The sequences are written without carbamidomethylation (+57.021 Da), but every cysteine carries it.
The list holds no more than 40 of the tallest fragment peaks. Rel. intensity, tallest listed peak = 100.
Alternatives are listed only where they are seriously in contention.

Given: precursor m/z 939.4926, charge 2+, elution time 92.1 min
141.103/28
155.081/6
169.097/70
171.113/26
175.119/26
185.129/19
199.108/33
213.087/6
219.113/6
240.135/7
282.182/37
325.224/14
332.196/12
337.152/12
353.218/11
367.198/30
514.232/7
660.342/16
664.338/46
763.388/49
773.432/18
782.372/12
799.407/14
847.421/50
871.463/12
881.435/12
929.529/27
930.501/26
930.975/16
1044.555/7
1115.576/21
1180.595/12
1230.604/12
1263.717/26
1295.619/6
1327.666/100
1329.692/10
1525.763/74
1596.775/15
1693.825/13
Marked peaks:
* 175.12 = y1
* 660.34 = y5
* 773.43 = y6
* 929.53 = y8
* 1044.56 = y9
* 1115.58 = y10
* 1230.60 = y11
* 1327.67 = y12
* 664.34 = y12^2
* 1525.76 = y14
* 1596.78 = y15
* 1693.83 = y16
* 847.42 = y16^2
* 185.13 = b2
* 282.18 = b3
* 353.22 = b4
* 763.39 = b8
* 325.22 = a4
* 930.50 = p-H2O^2
* 930.98 = p-NH3^2
* 141.10 = internal-AP-CO
* 169.10 = internal-AP
* 171.11 = internal-AV
* 199.11 = internal-PT
* 213.09 = internal-PD
* 240.14 = internal-APA
* 367.20 = internal-PAPT
Best match: IAPAPTPDADGVLWAVER (near certain)
Mods: none
Precursor error: +1.2 ppm
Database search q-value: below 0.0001
Protein match: Putative uroporphyrinogen-III synthase (Pden_1997, A1B3J5)
Residues: 199-216
Taxon: Paracoccus denitrificans
Measured neutral mass: 1876.971 Da
Residues whose order the peaks leave open: I1-A2, P5-T6, G11-V12, W14-E17

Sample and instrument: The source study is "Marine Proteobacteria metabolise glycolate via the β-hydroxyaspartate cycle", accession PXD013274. The analysed material came from Paracoccus denitrificans PD1222. Recorded for this sample: strain: PD1222; material: cells; time: mid-exponential phase; extract: SDS lysate, tryptic peptides (SP3). The protease used was trypsin. Run on Q Exactive.